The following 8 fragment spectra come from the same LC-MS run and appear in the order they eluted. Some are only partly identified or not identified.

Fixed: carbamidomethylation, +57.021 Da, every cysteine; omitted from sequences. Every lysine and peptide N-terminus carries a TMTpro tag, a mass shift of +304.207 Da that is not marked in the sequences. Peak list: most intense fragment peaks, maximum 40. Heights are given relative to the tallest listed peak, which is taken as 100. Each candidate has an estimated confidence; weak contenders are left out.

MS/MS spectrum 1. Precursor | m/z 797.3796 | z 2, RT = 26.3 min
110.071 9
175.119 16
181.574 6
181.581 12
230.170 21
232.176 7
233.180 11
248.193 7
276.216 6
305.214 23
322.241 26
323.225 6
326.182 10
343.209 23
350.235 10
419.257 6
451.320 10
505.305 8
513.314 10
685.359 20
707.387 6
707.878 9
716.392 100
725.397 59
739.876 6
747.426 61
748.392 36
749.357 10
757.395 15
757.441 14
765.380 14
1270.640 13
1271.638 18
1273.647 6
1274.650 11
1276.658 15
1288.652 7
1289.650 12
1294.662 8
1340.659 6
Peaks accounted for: Imm-H 110.071 | y1 175.119 | intact tag 305.214 | y3-NH3 326.182 | y3 343.209 | b1 419.257 | a2 505.305 | y5 513.314 | y7 747.426 | p-H3PO4²⁺ 748.392 | b4-H3PO4 749.357 | p-CH4SO²⁺ 765.380
Proposed peptide: NNM[+15.9949]S[+79.9663]PHGIPAR
Estimated confidence: confident
Bond coverage: 5 of 10
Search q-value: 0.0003

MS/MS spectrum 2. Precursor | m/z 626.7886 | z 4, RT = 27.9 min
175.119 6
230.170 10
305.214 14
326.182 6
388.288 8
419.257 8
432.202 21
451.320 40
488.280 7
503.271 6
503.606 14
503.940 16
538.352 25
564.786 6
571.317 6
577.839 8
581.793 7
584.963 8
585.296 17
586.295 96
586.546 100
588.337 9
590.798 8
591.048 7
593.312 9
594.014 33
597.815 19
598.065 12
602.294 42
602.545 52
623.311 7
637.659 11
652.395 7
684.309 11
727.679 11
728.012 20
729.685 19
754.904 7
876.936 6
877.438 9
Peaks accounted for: y1 175.119 | intact tag 305.214 | b1 419.257 | y3 432.202 | b6²⁺ 488.280 | b8-H3PO4²⁺ 571.317 | p-H3PO4⁴⁺ 602.294 | p-H3PO4⁴⁺ M+1 602.545
Proposed peptide: NLSAREPS[+79.9663]QRGTEM[+15.9949]DCPR
Estimated confidence: tentative
Also possible: NLS[+79.9663]AREPSQRGTEM[+15.9949]DCPR - doubtful; NLSAREPSQRGT[+79.9663]EM[+15.9949]DCPR - doubtful
Localization is not certain.

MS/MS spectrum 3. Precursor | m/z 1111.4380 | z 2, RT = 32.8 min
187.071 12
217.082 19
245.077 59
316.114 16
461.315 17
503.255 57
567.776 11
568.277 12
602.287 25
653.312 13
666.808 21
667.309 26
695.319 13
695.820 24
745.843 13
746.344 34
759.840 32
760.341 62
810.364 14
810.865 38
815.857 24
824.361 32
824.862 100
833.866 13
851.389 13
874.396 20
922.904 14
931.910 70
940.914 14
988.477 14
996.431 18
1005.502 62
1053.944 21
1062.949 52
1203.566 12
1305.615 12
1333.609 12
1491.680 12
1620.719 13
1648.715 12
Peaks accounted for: y2-H2O 245.077 | internal EGE 316.114 | b1 461.315 | b9²⁺ 503.255 | b10²⁺ 567.776 | b10²⁺ M+1 568.277 | b11-H3PO4²⁺ 602.287 | b12-H3PO4²⁺ 666.808 | b12-H3PO4²⁺ M+1 667.309 | b13-H3PO4²⁺ 695.319 | b14-H3PO4²⁺ 759.840 | b15-H3PO4²⁺ 824.361 | b9-NH3 988.477 | b9 1005.502 | b11-H3PO4 1203.566
Proposed peptide: RGGGSGGGDES[+79.9663]EGEEVDED
Estimated confidence: fairly confident
Bond coverage: 3 of 18
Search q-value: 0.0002

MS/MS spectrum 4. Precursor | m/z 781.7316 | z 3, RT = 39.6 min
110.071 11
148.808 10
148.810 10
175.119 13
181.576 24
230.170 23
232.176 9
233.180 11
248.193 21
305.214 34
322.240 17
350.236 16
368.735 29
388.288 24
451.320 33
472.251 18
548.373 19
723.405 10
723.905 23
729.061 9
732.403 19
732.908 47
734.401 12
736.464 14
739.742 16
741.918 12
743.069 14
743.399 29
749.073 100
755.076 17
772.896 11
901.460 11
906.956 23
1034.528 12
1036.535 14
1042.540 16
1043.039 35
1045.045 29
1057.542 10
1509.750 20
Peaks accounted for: intact tag 305.214 | y3²⁺ 368.735 | y1 451.320 | y3 736.464 | p-H3PO4³⁺ 749.073 | b10-H3PO4 1509.750
Proposed peptide: NYIRT[+79.9663]ETTEDERK
Estimated confidence: doubtful
Also possible: NY[+79.9663]IRTETTEDERK - doubtful; NYIRTET[+79.9663]TEDERK - doubtful; NYIRTETT[+79.9663]EDERK - doubtful
Localization is not certain.

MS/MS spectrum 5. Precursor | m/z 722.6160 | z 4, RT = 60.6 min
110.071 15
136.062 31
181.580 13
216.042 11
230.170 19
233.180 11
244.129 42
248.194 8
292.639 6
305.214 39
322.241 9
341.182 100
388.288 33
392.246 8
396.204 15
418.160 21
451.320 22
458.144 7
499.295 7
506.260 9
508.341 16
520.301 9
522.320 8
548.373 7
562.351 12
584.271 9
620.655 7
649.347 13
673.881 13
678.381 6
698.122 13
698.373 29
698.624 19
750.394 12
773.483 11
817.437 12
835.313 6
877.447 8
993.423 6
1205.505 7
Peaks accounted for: Imm-H 110.071 | Imm-Y(ph) 216.042 | y2 244.129 | intact tag 305.214 | y3 341.182 | b1 392.246 | b2 520.301 | b3 649.347 | p-H3PO4⁴⁺ 698.122 | p-H3PO4⁴⁺ M+1 698.373 | p-H3PO4⁴⁺ M+2 698.624 | b4 750.394 | y4 773.483 | b5 993.423 | b7-H3PO4 1205.505
Proposed peptide: SQETY[+79.9663]ET[+79.9663]LKHEKPPQ
Estimated confidence: confident
Bond coverage: 8 of 14
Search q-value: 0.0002

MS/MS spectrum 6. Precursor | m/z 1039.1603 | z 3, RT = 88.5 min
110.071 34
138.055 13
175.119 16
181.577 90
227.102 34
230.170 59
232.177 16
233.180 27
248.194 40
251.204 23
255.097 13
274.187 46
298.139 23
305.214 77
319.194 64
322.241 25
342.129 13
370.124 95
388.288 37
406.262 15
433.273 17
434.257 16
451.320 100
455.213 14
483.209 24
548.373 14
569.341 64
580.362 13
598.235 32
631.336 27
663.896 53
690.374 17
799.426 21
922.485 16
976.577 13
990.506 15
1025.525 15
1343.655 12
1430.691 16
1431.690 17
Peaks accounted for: Imm-H 110.071 | y1 175.119 | y2 274.187 | intact tag 305.214 | b1 433.273 | b3-H3PO4 631.336 | b5-H3PO4 799.426 | b7-H3PO4 1025.525 | y11 1343.655 | y12 1430.691 | y12 M+1 1431.690
Proposed peptide: QES[+79.9663]PAPEPSIQHSYTYNVSNLDVR
Estimated confidence: fairly confident
Bond coverage: 5 of 23
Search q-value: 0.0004

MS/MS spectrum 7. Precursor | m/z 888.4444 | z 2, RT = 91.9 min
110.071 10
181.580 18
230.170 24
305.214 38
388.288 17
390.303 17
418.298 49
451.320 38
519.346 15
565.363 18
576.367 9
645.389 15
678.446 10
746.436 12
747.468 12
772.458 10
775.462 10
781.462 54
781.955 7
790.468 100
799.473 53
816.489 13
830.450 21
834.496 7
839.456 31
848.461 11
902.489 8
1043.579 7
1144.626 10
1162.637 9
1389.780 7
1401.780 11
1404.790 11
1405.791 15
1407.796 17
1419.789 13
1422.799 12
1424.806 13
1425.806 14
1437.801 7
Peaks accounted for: intact tag 305.214 | a1 390.303 | b1 418.298 | y1 451.320 | b2 519.346 | y2 565.363 | b3 576.367 | b4-H3PO4 645.389 | y3 678.446 | b5-H3PO4 746.436 | y4-H3PO4 747.468 | y5-H3PO4 834.496 | p-H3PO4²⁺ 839.456
Proposed peptide: LTGS[+79.9663]TSS[+79.9663]LNK
Estimated confidence: leaning
Also possible: LTGST[+79.9663]SS[+79.9663]LNK - doubtful; LTGS[+79.9663]TS[+79.9663]SLNK - doubtful
Localization is not certain.

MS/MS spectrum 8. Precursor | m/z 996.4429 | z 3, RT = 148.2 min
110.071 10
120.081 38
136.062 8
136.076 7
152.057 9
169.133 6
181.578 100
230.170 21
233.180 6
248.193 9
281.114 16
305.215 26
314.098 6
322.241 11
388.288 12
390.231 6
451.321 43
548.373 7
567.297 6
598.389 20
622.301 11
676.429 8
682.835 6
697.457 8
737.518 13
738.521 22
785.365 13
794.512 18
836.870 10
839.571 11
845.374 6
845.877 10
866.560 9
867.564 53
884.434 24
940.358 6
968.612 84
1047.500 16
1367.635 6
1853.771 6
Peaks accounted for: Imm-F 120.081 | Imm-Y 136.076 | intact tag 305.215 | y1 451.321 | y2 598.389 | b3 622.301 | y3 697.457 | b4 785.365 | y4 794.512 | b5 884.434 | b6 1047.500
Proposed peptide: DSDYVYPS[+79.9663]LES[+79.9663]DEDNPVFK
Estimated confidence: fairly confident
Bond coverage: 8 of 18
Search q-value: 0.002

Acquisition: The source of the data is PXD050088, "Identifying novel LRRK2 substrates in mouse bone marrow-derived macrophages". Sample: Mus musculus. The study asks how the Parkinson's disease-linked LRRK2 G2019S variant, and a kinase-dead D1994A mutant, change LRRK2 substrate phosphorylation in mouse bone marrow-derived macrophages after lysosomal damage. Wild-type and mutant macrophages, untreated or treated with LLOMe, were compared by TMTpro 16-plex proteomics and phosphoproteomics with four replicates per condition. Experimental condition: material: bone marrow-derived macrophages. The sample was digested using trypsin. The mass spectrometer used was Orbitrap Eclipse, with HCD as the fragmentation method.